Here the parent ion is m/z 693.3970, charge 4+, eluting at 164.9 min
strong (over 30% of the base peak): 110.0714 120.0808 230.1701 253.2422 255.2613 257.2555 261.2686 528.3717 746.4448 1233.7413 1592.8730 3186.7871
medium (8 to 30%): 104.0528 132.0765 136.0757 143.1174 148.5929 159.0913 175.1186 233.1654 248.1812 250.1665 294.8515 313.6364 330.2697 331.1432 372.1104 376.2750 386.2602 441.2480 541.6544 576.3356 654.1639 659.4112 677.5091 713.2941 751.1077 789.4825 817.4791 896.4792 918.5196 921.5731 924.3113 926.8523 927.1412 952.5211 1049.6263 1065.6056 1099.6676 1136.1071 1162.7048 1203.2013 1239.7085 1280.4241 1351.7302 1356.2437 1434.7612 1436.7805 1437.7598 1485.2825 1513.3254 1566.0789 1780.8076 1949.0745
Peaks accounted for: 175.1186 -> y1 +R, 921.5731 -> y5, 1049.6263 -> y6 +Q, 1162.7048 -> y7 +I, 1233.7413 -> y8 +A, 1592.8730 -> y12, 528.3717 -> b3 +GLK[+229.1629], 659.4112 -> b4 +M, 746.4448 -> b5 +S, 817.4791 -> b6 +A, 918.5196 -> b7 +T, 1065.6056 -> b8 +F, 1436.7805 -> b12, 143.1174 -> a2, 789.4825 -> a6, 576.3356 -> internal-K[+229.1629]MS, 104.0528 -> immonium M, 120.0808 -> immonium F, 230.1701 -> cleaved tag
Proposed peptide: GLK[+229.1629]MSATFIGNSTAIQEIFK[+229.1629]R
Conf.: 0.50
Other candidates: GLK[+229.1629]MSATFIGNSTAIQELFK[+229.1629]R 0.50
Neutral mass: 2769.559 Da

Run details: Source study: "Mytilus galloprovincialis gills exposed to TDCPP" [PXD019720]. This sample is of Mytilus galloprovincialis origin. Sample details: run type: fraction series; material: gills; mixed conditions: control, solvent control (acetone) and TDCPP 10 µg/L at 7 and 28 days; extract: high pH reversed-phase peptide fraction; fraction: fraction 8. The proteins had been digested by trypsin. Spectra from LTQ Orbitrap Elite.